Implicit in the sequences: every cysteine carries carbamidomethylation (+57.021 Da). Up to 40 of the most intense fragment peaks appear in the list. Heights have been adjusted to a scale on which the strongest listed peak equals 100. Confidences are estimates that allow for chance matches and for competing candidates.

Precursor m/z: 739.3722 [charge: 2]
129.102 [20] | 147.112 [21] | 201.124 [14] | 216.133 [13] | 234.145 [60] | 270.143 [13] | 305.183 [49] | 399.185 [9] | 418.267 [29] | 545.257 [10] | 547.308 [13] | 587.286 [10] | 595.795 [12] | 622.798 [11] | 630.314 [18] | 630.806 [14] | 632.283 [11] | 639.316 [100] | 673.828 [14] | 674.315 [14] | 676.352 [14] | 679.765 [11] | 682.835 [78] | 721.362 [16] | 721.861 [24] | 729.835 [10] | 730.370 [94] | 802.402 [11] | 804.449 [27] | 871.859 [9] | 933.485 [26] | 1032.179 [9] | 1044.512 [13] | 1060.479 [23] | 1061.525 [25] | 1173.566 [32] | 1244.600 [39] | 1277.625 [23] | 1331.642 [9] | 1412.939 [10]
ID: LSSEQEKEEIASK (high, 99%)
PTMs: none
Calculated mass: 1476.7308 Da
Matched intensity: 87%
What each peak is: 129.102 (y1-H2O), 147.112 (y1), 201.124 (b2), 216.133 (y2-H2O), 234.145 (y2), 270.143 (b3-H2O), 305.183 (y3), 399.185 (b4-H2O), 418.267 (y4), 545.257 (b5), 547.308 (y5), 587.286 (b10^2+), 595.795 (y10^2+), 622.798 (b11^2+), 630.314 (y11-H2O^2+), 630.806 (y11-NH3^2+), 639.316 (y11^2+), 673.828 (y12-H2O^2+), 674.315 (y12-NH3^2+), 676.352 (y6), 682.835 (y12^2+), 730.370 (precursor-H2O^2+), 802.402 (b7), 804.449 (y7), 933.485 (y8), 1044.512 (y9-NH3), 1060.479 (b9), 1173.566 (b10), 1244.600 (b11), 1277.625 (y11), 1331.642 (b12)

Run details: Recorded for this sample: run type: standard. The fragmentation method was HCD. These are synthetic peptides, not a digest.